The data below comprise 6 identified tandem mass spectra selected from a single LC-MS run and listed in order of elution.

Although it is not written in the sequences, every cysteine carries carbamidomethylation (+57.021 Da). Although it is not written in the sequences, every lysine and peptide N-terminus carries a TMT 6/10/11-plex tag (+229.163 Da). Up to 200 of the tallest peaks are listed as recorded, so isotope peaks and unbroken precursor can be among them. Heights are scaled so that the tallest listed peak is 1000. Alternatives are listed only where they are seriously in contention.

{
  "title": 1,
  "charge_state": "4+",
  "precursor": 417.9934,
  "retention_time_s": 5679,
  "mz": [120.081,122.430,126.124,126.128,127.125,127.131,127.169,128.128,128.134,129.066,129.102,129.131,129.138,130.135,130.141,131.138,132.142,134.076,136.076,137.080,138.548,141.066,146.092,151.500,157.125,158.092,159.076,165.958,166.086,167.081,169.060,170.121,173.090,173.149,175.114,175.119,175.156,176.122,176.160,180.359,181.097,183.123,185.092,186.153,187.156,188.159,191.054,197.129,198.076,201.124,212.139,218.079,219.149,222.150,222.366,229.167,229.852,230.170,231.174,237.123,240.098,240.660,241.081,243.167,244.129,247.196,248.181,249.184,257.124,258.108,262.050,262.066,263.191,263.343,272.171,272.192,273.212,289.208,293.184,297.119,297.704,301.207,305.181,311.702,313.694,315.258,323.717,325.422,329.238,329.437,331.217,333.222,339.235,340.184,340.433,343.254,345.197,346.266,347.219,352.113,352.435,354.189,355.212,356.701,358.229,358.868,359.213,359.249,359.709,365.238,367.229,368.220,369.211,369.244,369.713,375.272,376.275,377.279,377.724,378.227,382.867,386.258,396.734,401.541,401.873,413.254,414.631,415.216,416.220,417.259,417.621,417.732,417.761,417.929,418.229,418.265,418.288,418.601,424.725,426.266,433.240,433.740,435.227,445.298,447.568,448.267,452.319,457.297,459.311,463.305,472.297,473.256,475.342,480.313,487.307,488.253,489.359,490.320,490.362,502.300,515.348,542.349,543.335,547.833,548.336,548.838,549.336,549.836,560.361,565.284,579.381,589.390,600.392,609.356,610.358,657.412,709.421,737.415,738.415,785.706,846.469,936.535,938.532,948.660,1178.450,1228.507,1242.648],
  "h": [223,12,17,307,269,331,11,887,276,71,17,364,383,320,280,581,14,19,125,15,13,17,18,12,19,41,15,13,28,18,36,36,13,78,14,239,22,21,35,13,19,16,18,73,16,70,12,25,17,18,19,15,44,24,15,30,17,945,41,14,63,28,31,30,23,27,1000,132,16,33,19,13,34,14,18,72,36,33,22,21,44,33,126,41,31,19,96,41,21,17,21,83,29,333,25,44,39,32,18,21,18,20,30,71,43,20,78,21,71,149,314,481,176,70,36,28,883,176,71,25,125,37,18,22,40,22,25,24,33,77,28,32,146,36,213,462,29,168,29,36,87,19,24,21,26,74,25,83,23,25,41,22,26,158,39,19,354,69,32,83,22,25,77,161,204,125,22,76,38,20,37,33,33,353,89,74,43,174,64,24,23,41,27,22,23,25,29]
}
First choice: HLEQQEGQLK at M+1
Match confidence: firm
Explained peaks:
376.28: y(1)
489.36: y(2)
367.23: b(1)
480.31: b(2)
240.66: b(2)++
609.36: b(3)
305.18: b(3)++
737.42: b(4)
369.21: b(4)++
433.24: b(5)++
359.25: y(1)-NH3
600.39: y(3)-NH3
657.41: y(4)-NH3
424.73: b(5)-NH3++
339.24: a(1)
452.32: a(2)
709.42: a(4)
230.17: cleaved tag
126.12: reporter
126.13: reporter
127.13: reporter
127.13: reporter
128.13: reporter
128.13: reporter
129.13: reporter
129.14: reporter
130.14: reporter
130.14: reporter
131.14: reporter
132.14: reporter M+1
231.17: cleaved tag M+1
369.71: b(4)++ M+1
377.28: y(1) M+1
433.74: b(5)++ M+1
490.36: y(2) M+1
610.36: b(3) M+1
738.42: b(4) M+1

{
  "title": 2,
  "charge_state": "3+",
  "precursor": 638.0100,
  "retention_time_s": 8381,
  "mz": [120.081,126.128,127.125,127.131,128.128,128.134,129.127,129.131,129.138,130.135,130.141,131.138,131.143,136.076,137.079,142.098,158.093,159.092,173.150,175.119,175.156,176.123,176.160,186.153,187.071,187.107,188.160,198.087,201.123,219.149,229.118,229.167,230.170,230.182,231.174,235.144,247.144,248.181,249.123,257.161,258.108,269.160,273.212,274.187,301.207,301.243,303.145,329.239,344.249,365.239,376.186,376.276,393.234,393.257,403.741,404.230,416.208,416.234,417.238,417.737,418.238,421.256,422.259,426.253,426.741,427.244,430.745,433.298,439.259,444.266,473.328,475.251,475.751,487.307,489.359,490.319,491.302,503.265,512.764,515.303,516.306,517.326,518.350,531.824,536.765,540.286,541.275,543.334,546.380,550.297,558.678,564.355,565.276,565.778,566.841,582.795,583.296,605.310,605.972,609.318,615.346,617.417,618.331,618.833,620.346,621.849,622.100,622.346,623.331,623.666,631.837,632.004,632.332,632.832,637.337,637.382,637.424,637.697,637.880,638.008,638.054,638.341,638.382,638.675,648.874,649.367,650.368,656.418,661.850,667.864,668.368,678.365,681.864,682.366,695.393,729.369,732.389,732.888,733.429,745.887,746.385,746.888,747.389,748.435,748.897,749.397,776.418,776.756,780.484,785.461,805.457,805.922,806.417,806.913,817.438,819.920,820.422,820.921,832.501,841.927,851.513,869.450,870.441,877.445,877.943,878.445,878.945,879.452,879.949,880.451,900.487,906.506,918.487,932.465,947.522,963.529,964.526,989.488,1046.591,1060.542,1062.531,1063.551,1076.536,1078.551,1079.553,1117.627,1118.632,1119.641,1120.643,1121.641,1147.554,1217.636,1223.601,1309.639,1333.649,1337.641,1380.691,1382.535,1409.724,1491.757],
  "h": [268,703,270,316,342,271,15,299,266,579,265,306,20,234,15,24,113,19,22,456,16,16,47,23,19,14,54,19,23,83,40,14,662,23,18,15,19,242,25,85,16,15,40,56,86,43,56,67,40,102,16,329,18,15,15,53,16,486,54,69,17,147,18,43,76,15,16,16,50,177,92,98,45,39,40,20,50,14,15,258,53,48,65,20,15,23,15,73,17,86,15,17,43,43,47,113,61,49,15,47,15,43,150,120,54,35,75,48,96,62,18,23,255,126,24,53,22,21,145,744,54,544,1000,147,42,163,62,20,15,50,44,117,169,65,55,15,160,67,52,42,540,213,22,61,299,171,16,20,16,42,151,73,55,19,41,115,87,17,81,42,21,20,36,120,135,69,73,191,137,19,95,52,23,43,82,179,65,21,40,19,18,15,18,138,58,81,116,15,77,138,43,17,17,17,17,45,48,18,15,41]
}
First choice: ADVYRDGTGVVEFVR
Match confidence: firm
Explained peaks:
175.12: y(1)
274.19: y(2)
421.26: y(3)
550.30: y(4)
649.37: y(5)
748.44: y(6)
805.46: y(7)
906.51: y(8)
963.53: y(9)
1078.55: y(10)
748.90: y(13)++
301.21: b(1)
416.23: b(2)
515.30: b(3)
678.37: b(4)
417.74: b(5)++
475.25: b(6)++
582.80: b(9)++
632.33: b(10)++
681.86: b(11)++
1491.76: b(12)
746.39: b(12)++
819.92: b(13)++
869.45: b(14)++
158.09: y(1)-NH3
257.16: y(2)-NH3
404.23: y(3)-NH3
1060.54: y(10)-H2O
1217.64: y(11)-NH3
609.32: y(11)-NH3++
1380.69: y(12)-NH3
817.44: b(5)-NH3
932.47: b(6)-NH3
989.49: b(7)-NH3
1147.55: b(9)-NH3
273.21: a(1)
487.31: a(3)
650.37: a(4)
632.00: prec-H2O+++
638.01: prec+++
201.12: VE-CO internal
219.15: FV-CO internal
229.12: VE internal
247.14: FV internal
376.19: VEF internal
120.08: imm F
136.08: imm Y
230.17: cleaved tag
126.13: reporter
127.13: reporter
127.13: reporter
128.13: reporter
128.13: reporter
129.13: reporter
129.13: reporter
129.14: reporter
130.14: reporter
130.14: reporter
131.14: reporter
131.14: reporter
137.08: imm Y M+1
176.12: y(1) M+1
231.17: cleaved tag M+1
417.24: b(2) M+1
418.24: b(5)++ M+1
422.26: y(3) M+1
475.75: b(6)++ M+1
516.31: b(3) M+1
583.30: b(9)++ M+1
632.83: b(10)++ M+1
638.34: prec+++ M+1
638.68: prec+++ M+2
682.37: b(11)++ M+1
746.89: b(12)++ M+1
747.39: b(12)++ M+2
749.40: y(13)++ M+1
820.42: b(13)++ M+1
820.92: b(13)++ M+2
964.53: y(9) M+1
1079.55: y(10) M+1

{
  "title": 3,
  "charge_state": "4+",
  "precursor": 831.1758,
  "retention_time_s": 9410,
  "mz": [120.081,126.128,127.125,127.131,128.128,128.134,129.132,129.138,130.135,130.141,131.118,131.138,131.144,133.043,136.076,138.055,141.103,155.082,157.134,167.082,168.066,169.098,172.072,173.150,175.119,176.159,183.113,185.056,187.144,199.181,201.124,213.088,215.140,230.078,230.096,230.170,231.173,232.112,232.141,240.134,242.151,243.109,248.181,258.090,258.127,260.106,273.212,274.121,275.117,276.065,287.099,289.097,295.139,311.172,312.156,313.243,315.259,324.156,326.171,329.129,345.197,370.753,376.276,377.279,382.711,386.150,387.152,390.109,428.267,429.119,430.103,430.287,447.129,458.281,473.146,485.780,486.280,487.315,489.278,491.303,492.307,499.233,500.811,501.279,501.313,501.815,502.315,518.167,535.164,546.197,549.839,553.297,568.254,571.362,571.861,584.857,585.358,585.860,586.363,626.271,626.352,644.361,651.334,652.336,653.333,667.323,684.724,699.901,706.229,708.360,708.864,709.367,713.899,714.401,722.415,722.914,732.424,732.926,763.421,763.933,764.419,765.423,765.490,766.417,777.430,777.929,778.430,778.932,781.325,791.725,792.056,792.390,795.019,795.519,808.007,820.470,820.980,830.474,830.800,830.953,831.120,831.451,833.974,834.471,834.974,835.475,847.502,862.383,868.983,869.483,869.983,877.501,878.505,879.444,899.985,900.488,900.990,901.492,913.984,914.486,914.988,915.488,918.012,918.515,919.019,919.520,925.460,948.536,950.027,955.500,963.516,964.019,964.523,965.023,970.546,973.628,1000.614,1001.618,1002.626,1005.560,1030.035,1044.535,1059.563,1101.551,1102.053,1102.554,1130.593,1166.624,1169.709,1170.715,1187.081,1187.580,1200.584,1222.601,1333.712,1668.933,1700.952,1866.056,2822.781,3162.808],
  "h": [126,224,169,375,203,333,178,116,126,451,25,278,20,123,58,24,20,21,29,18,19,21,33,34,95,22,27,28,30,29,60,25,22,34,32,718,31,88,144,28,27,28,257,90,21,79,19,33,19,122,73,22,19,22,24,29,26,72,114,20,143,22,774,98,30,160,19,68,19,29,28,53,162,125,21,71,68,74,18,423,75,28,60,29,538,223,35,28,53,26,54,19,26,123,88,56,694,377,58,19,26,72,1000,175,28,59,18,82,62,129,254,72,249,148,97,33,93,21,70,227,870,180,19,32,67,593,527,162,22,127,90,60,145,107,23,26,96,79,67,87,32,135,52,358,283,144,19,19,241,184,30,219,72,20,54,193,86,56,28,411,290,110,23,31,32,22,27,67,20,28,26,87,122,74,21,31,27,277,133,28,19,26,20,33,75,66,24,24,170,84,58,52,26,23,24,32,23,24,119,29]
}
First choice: DIWKPAPCQICVCDNGAILCDK at M+1
Match confidence: good
Close rivals: DIWKPAPCQICVCDN[+0.9840]GAILCDK (speculative)
Explained peaks under the best match:
376.28: y(1)
491.30: y(2)
651.33: y(3)
326.17: y(3)++
764.42: y(4)
382.71: y(4)++
877.50: y(5)
948.54: y(6)
1005.56: y(7)
345.20: b(1)
458.28: b(2)
644.36: b(3)
1001.62: b(4)
501.31: b(4)++
549.84: b(5)++
1169.71: b(6)
585.36: b(6)++
713.90: b(8)++
777.93: b(9)++
834.47: b(10)++
914.49: b(11)++
964.02: b(12)++
1101.55: b(14)++
1187.08: b(16)++
1222.60: b(17)++
626.35: b(3)-H2O
955.50: b(12)-NH3++
430.29: a(2)
973.63: a(4)
141.10: PA-CO internal
169.10: PA internal
172.07: NG internal
230.08: DN internal
230.10: PC-CO internal
232.11: CV-CO internal
242.15: QI internal
243.11: NGA internal
258.09: PC internal
260.11: CV internal
274.12: IC internal
276.07: CD internal
287.10: DNG internal
289.10: CQ internal
329.13: APC internal
386.15: PCQ internal
390.11: CDN internal
447.13: CDNG internal
499.23: PCQI internal
535.16: CVCD internal
667.32: PAPCQI internal
133.04: imm C(cam)
230.17: cleaved tag
126.13: reporter
127.13: reporter
127.13: reporter
128.13: reporter
128.13: reporter
129.13: reporter
129.14: reporter
130.14: reporter
130.14: reporter
131.14: reporter
131.14: reporter
231.17: cleaved tag M+1
377.28: y(1) M+1
387.15: PCQ internal M+1
492.31: y(2) M+1
501.82: b(4)++ M+1
502.32: b(4)++ M+2
585.86: b(6)++ M+1
586.36: b(6)++ M+2
652.34: y(3) M+1
714.40: b(8)++ M+1
765.42: y(4) M+1
778.43: b(9)++ M+1
778.93: b(9)++ M+2
834.97: b(10)++ M+1
835.48: b(10)++ M+2
878.51: y(5) M+1
914.99: b(11)++ M+1
915.49: b(11)++ M+2
964.52: b(12)++ M+1
965.02: b(12)++ M+2
1002.63: b(4) M+1
1102.05: b(14)++ M+1
1102.55: b(14)++ M+2
1170.72: b(6) M+1
1187.58: b(16)++ M+1

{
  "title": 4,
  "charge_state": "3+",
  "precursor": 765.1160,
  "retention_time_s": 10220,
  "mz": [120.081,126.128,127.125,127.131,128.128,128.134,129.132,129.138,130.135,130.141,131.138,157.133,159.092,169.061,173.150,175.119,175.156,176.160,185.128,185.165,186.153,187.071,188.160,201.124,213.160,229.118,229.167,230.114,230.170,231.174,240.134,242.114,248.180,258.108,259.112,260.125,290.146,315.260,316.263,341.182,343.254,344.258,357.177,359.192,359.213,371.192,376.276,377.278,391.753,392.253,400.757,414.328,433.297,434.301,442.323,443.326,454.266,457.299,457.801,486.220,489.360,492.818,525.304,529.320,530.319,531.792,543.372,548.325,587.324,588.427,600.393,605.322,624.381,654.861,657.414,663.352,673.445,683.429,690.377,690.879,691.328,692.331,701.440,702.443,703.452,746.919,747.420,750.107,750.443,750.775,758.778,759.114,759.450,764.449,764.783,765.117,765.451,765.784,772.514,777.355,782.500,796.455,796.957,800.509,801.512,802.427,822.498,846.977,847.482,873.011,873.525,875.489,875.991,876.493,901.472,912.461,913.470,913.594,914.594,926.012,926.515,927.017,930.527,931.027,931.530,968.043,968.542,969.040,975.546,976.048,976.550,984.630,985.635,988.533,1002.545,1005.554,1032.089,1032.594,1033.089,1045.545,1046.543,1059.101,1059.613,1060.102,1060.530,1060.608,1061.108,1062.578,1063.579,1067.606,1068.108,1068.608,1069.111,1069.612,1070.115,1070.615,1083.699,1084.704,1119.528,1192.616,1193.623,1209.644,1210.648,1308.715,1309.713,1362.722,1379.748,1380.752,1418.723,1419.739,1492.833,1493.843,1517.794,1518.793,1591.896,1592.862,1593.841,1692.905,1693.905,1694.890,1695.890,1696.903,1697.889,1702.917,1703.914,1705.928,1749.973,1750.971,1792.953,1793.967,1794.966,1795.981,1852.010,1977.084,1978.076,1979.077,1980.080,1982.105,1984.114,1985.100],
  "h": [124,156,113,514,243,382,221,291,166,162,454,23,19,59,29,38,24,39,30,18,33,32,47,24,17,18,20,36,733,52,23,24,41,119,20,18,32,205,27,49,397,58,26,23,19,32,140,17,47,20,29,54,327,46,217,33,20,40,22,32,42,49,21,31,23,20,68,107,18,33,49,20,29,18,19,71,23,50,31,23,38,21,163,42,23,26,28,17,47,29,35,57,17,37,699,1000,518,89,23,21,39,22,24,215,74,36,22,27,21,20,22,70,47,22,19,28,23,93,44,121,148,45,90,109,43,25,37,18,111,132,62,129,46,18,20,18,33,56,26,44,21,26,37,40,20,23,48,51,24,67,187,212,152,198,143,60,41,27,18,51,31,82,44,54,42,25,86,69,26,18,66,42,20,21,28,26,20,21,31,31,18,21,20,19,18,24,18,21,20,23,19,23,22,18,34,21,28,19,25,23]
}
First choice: LVTGTVLAVFGSVRDDGK at M+1
Match confidence: firm
Explained peaks:
376.28: y(1)
433.30: y(2)
548.33: y(3)
663.35: y(4)
1005.55: y(7)
1062.58: y(8)
531.79: y(8)++
1209.64: y(9)
605.32: y(9)++
1308.72: y(10)
654.86: y(10)++
1379.75: y(11)
690.38: y(11)++
1492.83: y(12)
746.92: y(12)++
1591.90: y(13)
796.46: y(13)++
846.98: y(14)++
1749.97: y(15)
875.49: y(15)++
926.01: y(16)++
975.55: y(17)++
343.25: b(1)
442.32: b(2)
543.37: b(3)
600.39: b(4)
701.44: b(5)
800.51: b(6)
913.59: b(7)
984.63: b(8)
1083.70: b(9)
873.01: b(15)++
930.53: b(16)++
802.43: y(5)-NH3
988.53: y(7)-NH3
1045.55: y(8)-NH3
1192.62: y(9)-NH3
1362.72: y(11)-NH3
683.43: b(5)-H2O
782.50: b(6)-H2O
315.26: a(1)
414.33: a(2)
673.45: a(5)
772.51: a(6)
758.78: prec-H2O+++
759.11: prec-NH3+++
764.78: prec+++
157.13: LA-CO internal
185.13: LA internal
185.17: VL-CO internal
201.12: VT internal
213.16: VL internal
242.11: TGT-H2O internal
260.13: TGT internal
359.19: VTGT internal
120.08: imm F
230.17: cleaved tag
126.13: reporter
127.13: reporter
127.13: reporter
128.13: reporter
128.13: reporter
129.13: reporter
129.14: reporter
130.14: reporter
130.14: reporter
131.14: reporter
231.17: cleaved tag M+1
316.26: a(1) M+1
344.26: b(1) M+1
377.28: y(1) M+1
434.30: y(2) M+1
443.33: b(2) M+1
690.88: y(11)++ M+1
702.44: b(5) M+1
703.45: b(5) M+2
747.42: y(12)++ M+1
759.45: prec-NH3+++ M+1
765.12: prec+++ M+1
765.45: prec+++ M+2
765.78: prec+++ M+3
796.96: y(13)++ M+1
801.51: b(6) M+1
847.48: y(14)++ M+1
875.99: y(15)++ M+1
876.49: y(15)++ M+2
914.59: b(7) M+1
926.52: y(16)++ M+1
927.02: y(16)++ M+2
931.03: b(16)++ M+1
931.53: b(16)++ M+2
976.05: y(17)++ M+1
976.55: y(17)++ M+2
985.64: b(8) M+1
1046.54: y(8)-NH3 M+1
1063.58: y(8) M+1
1084.70: b(9) M+1
1193.62: y(9)-NH3 M+1
1210.65: y(9) M+1
1309.71: y(10) M+1
1380.75: y(11) M+1
1493.84: y(12) M+1
1750.97: y(15) M+1

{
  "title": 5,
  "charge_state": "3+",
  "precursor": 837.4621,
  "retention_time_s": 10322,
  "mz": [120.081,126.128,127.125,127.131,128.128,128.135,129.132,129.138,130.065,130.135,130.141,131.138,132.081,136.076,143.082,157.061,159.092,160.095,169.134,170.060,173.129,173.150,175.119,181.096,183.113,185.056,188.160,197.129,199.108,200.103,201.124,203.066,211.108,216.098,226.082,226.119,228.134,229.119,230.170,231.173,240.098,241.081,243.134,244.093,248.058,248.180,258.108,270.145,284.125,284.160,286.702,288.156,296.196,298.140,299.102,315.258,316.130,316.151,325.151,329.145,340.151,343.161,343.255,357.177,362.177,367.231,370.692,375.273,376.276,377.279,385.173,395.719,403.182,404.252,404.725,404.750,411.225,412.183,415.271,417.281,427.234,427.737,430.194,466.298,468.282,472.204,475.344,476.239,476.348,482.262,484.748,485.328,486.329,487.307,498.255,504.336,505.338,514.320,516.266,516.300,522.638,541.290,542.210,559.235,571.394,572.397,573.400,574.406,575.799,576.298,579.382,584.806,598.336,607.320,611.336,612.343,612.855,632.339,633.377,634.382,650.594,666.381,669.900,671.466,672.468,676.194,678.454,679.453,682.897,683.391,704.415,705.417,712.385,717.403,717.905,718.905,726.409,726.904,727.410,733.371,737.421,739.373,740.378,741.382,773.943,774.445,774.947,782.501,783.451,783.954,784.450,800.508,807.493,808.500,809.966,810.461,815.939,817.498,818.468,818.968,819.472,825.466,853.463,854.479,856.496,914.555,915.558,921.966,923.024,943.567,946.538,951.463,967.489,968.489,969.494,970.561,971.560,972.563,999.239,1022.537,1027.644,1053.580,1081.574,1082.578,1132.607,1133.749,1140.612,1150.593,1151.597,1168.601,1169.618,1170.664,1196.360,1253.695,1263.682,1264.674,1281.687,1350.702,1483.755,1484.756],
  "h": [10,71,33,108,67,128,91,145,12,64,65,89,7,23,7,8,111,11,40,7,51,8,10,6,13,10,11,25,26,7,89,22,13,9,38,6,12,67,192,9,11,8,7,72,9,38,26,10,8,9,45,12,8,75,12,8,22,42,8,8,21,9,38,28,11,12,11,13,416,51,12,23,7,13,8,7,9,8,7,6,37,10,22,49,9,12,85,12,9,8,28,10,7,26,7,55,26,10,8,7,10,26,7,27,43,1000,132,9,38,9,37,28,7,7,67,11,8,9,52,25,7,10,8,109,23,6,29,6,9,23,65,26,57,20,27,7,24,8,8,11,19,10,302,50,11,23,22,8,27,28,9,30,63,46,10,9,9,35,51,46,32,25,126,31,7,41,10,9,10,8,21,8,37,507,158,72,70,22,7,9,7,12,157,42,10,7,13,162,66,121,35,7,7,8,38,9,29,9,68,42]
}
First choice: LD[-18.0106]GNELDLSLSDLNEVPVK
Match confidence: good
Explained peaks:
376.28: y(1)
475.34: y(2)
572.40: y(3)
286.70: y(3)++
671.47: y(4)
800.51: y(5)
914.56: y(6)
1027.64: y(7)
514.32: y(7)++
343.26: b(1)
611.34: b(4)
740.38: b(5)
853.46: b(6)
968.49: b(7)
1081.57: b(8)
1168.60: b(9)
1281.69: b(10)
1483.76: b(12)
782.50: y(5)-H2O
951.46: b(7)-NH3
1150.59: b(9)-H2O
1263.68: b(10)-H2O
1350.70: b(11)-H2O
315.26: a(1)
712.39: a(5)
825.47: a(6)
1053.58: a(8)
1140.61: a(9)
1253.70: a(10)
169.13: VP-CO internal
173.13: LS-CO internal
183.11: LS-H2O internal
185.06: SD-H2O internal
197.13: VP internal
201.12: LS internal
203.07: SD internal
216.10: NE-CO internal
226.08: NE-H2O internal
228.13: LN internal
229.12: LD internal
243.13: EL internal
244.09: NE internal
270.15: SLS-H2O internal
288.16: SLS internal
296.20: VPV internal
298.14: DLS-H2O internal
316.15: DLS internal
343.16: DLN internal
357.18: NEL internal
403.18: SLSD internal
430.19: SDLN internal
472.20: NELD internal
230.17: cleaved tag
126.13: reporter
127.13: reporter
127.13: reporter
128.13: reporter
128.14: reporter
129.13: reporter
129.14: reporter
130.14: reporter
130.14: reporter
131.14: reporter
231.17: cleaved tag M+1
377.28: y(1) M+1
476.35: y(2) M+1
573.40: y(3) M+1
574.41: y(3) M+2
612.34: b(4) M+1
672.47: y(4) M+1
741.38: b(5) M+1
915.56: y(6) M+1
969.49: b(7) M+1
1082.58: b(8) M+1
1151.60: b(9)-H2O M+1
1484.76: b(12) M+1

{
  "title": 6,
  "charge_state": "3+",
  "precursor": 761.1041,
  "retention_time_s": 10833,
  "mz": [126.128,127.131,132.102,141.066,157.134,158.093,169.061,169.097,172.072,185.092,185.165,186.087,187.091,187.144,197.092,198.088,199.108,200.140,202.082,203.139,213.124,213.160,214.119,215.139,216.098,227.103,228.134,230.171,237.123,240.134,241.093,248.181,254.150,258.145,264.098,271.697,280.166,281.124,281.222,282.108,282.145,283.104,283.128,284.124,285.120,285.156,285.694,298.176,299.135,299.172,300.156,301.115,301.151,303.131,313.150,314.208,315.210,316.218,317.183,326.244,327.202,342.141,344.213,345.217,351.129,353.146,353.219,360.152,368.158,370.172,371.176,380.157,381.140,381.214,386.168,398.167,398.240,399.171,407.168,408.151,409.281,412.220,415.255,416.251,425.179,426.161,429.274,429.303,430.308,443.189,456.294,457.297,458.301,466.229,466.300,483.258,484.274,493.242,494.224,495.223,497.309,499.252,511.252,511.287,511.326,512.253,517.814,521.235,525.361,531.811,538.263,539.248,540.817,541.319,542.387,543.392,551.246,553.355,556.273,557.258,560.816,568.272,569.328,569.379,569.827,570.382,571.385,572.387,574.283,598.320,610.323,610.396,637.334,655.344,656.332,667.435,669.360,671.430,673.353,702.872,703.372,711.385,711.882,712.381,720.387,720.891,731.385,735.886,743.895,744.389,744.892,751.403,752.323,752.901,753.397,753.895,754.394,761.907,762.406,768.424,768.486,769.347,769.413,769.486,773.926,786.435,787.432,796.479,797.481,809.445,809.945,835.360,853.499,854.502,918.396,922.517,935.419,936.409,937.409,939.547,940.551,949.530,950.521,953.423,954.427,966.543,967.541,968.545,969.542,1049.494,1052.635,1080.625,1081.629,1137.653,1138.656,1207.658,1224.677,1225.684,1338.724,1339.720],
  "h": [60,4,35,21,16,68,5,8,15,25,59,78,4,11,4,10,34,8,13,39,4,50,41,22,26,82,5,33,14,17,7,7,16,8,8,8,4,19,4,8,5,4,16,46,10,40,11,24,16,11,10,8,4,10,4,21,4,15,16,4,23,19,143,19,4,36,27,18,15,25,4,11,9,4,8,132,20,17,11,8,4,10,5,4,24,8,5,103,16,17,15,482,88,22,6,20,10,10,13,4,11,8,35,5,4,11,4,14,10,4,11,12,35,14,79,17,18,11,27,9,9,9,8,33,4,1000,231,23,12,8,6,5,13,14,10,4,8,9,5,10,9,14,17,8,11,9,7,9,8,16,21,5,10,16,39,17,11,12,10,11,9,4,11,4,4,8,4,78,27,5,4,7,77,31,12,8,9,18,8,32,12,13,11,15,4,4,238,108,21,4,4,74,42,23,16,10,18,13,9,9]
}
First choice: NLIPEGNIGSNTTLVLVNAI
Match confidence: firm
Explained peaks:
132.10: y(1)
203.14: y(2)
317.18: y(3)
416.25: y(4)
344.21: b(1)
457.30: b(2)
570.38: b(3)
667.44: b(4)
796.48: b(5)
853.50: b(6)
967.54: b(7)
1080.63: b(8)
1137.65: b(9)
1224.68: b(10)
1338.72: b(11)
299.17: y(3)-H2O
300.16: y(3)-NH3
398.24: y(4)-H2O
553.36: b(3)-NH3
949.53: b(7)-H2O
950.52: b(7)-NH3
1207.66: b(10)-NH3
316.22: a(1)
429.30: a(2)
542.39: a(3)
768.49: a(5)
939.55: a(7)
1052.64: a(8)
158.09: NA-CO internal
172.07: GN internal
185.17: LV-CO internal
186.09: NA internal
187.14: TL-CO internal
198.09: NT-H2O internal
199.11: PE-CO internal
200.14: NI-CO internal
202.08: SN internal
213.16: LV internal
214.12: VN internal
215.14: TL internal
216.10: NT internal
227.10: PE internal
228.13: NI internal
240.13: IGS-H2O internal
258.15: IGS internal
283.10: EGN-H2O internal
284.12: PEG internal
285.12: SNT-H2O internal
285.16: GNI internal
301.12: EGN internal
303.13: SNT internal
314.21: TLV internal
326.24: LVL internal
327.20: LVN internal
360.15: GSNT internal
398.17: PEGN internal
415.26: TTLV internal
511.25: PEGNI internal
568.27: PEGNIG internal
230.17: cleaved tag
126.13: reporter
127.13: reporter
187.09: NA internal M+1
315.21: TLV internal M+1
345.22: b(1) M+1
399.17: PEGN internal M+1
430.31: a(2) M+1
458.30: b(2) M+1
512.25: PEGNI internal M+1
543.39: a(3) M+1
571.39: b(3) M+1
572.39: b(3) M+2
769.49: a(5) M+1
797.48: b(5) M+1
854.50: b(6) M+1
940.55: a(7) M+1
968.55: b(7) M+1
969.54: b(7) M+2
1081.63: b(8) M+1
1138.66: b(9) M+1
1225.68: b(10) M+1
1339.72: b(11) M+1

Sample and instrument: The biological source of the sample is Homo sapiens. Recorded for this sample: material: lung tissue; clinical group: never-smoker lung adenocarcinoma without EGFR or ALK alteration; extract: tryptic peptides, high-pH reversed-phase fraction, global proteome; fraction: 7. Peptides were produced with trypsin as the protease. Spectra were recorded on Q Exactive using HCD fragmentation.